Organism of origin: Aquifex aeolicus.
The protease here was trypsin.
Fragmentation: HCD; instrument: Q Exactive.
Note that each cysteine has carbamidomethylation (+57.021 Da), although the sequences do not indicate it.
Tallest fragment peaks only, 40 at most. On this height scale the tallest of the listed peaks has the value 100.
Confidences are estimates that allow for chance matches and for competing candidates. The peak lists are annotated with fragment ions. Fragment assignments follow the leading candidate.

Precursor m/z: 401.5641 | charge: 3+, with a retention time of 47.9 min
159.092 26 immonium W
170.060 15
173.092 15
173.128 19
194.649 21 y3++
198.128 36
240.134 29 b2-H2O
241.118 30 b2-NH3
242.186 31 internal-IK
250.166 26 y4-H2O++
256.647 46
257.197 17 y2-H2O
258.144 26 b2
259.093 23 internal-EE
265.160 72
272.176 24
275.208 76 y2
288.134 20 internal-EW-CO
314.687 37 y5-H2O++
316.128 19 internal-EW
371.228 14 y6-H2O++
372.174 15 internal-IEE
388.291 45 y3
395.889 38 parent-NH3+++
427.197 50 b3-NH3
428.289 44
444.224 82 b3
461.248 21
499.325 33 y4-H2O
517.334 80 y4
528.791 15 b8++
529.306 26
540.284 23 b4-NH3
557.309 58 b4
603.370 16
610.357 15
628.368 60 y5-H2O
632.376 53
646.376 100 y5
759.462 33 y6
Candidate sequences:
#1 KEWIEEIKK, very strong
Molecular formula: C56H91N13O16 | Error: -0.2 ppm | Cleavages seen: 7 of 8 | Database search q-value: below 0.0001 | Source protein: Aspartyl/glutamyl-tRNA(Asn/Gln) amidotransferase subunit B (gatB, O66766) | Location: 285-293 | Precursor neutral mass: 1201.670 Da